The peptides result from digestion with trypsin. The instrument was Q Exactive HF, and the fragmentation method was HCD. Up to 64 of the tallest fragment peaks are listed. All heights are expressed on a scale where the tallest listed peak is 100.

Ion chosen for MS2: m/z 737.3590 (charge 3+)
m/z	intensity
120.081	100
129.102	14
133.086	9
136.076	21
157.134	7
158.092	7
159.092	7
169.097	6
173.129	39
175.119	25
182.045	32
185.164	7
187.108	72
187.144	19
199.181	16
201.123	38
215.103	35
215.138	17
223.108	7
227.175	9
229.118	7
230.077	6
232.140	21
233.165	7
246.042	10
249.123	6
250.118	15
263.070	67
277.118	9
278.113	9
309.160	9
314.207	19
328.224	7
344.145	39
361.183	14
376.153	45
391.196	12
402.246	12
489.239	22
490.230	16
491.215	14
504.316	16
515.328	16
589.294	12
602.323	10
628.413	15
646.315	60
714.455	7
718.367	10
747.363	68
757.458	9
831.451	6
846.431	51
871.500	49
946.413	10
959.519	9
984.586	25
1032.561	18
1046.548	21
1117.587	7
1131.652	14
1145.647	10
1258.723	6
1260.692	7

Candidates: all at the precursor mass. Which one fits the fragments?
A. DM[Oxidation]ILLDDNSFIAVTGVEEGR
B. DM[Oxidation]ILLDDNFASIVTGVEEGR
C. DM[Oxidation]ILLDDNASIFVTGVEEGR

B - DM[Oxidation]ILLDDNFASIVTGVEEGR. Ion matches (b and y): 13 for A, 16 for B and 13 for C.

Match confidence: 99%
Fragment assignments: 175.119 y(1) +R; 232.140 y(2) +G; 361.183 y(3) +E; 490.230 y(4) +E; 589.294 y(5) +V; 646.315 y(6) +G; 747.363 y(7) +T; 846.431 y(8) +V; 959.519 y(9) +I; 1046.548 y(10) +S; 1117.587 y(11) +A; 263.070 b(2) +DM[Oxidation]; 376.153 b(3) +I; 489.239 b(4) +L; 602.323 b(5) +L; 946.413 b(8) +DDN; 158.092 y(1)-NH3; 173.129 int(SI-CO); 199.181 int(IL-CO); 201.123 int(SI); 227.175 int(IL); 229.118 int(LD); 230.077 int(DN); 314.207 int(IVT); 344.145 int(LDD); 120.081 F immonium